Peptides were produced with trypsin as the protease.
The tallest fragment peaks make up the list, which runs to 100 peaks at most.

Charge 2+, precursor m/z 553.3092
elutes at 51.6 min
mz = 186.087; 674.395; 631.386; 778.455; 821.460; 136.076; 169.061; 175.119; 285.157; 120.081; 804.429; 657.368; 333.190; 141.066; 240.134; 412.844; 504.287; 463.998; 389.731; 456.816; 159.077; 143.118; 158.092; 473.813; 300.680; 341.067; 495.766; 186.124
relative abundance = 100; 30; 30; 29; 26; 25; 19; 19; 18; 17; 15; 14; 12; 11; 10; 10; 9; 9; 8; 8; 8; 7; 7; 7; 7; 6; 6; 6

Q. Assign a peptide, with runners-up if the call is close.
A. ANVFGLK[Carbamyl]GTR
Match confidence: highly likely, 90%

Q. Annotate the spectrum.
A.
m/z 186.087: b2
m/z 674.395: y6
m/z 821.460: y7
m/z 169.061: b2-NH3
m/z 175.119: y1
m/z 285.157: b3
m/z 120.081: Imm-F
m/z 804.429: y7-NH3
m/z 657.368: y6-NH3
m/z 333.190: y3
m/z 141.066: int. GT-H2O
m/z 504.287: y4
m/z 159.077: int. GT
m/z 158.092: a2
m/z 300.680: y5-NH3^2